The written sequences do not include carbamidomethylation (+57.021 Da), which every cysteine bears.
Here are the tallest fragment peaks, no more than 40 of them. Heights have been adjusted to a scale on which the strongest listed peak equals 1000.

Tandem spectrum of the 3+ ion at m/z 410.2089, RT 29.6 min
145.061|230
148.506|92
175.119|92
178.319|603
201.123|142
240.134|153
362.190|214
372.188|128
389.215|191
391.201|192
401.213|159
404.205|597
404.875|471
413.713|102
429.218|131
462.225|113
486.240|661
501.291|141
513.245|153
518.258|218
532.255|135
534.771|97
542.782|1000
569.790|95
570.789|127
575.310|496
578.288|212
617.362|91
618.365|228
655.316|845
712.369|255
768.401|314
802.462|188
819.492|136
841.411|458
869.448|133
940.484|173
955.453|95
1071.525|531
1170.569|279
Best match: GSLNEHLTAMR
Confidence: almost certain
Alternative assignments: none in contention
Precursor mass error: +1.5 ppm
Bonds covered: 10 of 10
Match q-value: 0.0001
Neutral mass: 1227.605 Da
Stretches of unproven order: none
Ions assigned: y9(2+) = 542.782, c6 = 655.316, y8(2+) = 486.240, precursor-H2O(3+) = 404.205, c10 = 1071.525, z5 = 575.310, z7 = 841.411, c7 = 768.401, z6 = 712.369, b2 = 145.061, c5 = 518.258, y9(3+) = 362.190, z10(2+) = 578.288, y10(3+) = 391.201, c4 = 389.215, c9 = 940.484, b3-H2O = 240.134, internal SL = 201.123, c8 = 869.448, y7(2+) = 429.218, b4 = 372.188, z4 = 462.225, z9(2+) = 534.771, z8 = 955.453, y1 = 175.119

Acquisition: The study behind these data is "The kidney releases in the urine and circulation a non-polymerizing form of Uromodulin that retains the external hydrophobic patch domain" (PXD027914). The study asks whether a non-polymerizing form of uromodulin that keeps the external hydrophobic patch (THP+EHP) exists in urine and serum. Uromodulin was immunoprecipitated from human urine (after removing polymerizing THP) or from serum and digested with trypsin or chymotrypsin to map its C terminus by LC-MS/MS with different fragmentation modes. Sample details: organism: Homo sapiens; method: Orbitrap Fusion Lumos, trypsin digest, EThcD. The digesting enzyme was trypsin. Peptides were fragmented with EThcD.